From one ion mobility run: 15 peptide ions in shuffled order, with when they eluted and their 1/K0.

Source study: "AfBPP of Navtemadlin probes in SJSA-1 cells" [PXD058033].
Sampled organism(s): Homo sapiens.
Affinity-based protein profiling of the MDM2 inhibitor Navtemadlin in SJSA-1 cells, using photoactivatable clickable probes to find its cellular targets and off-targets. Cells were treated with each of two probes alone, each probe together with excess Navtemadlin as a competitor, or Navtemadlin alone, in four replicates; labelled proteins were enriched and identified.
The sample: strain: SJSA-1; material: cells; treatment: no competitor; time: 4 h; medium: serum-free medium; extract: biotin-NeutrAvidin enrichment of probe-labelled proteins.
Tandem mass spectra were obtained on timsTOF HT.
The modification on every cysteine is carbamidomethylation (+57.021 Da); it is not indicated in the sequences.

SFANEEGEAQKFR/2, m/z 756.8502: 7.2 min, 1/K0 1.059
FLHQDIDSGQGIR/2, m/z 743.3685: 7.8 min, 1/K0 1.052
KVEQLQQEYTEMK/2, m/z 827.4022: 7.7 min, 1/K0 1.125
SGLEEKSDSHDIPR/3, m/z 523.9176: 4.6 min, 1/K0 0.890
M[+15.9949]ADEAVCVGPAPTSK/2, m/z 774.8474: 6.5 min, 1/K0 1.038
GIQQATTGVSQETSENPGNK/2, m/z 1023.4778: 6.2 min, 1/K0 1.202
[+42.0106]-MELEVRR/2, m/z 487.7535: 8.6 min, 1/K0 0.882
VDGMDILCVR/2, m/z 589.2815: 14.7 min, 1/K0 0.935
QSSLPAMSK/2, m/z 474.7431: 5.8 min, 1/K0 0.869
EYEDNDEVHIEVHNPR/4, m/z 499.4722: 7.2 min, 1/K0 0.859
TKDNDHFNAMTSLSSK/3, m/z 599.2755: 7.5 min, 1/K0 0.858
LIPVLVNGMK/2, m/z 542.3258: 14.7 min, 1/K0 0.911
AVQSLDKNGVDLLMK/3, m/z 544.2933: 12.2 min, 1/K0 0.868
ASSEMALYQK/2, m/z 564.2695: 6.8 min, 1/K0 0.920
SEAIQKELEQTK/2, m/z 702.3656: 6.7 min, 1/K0 1.024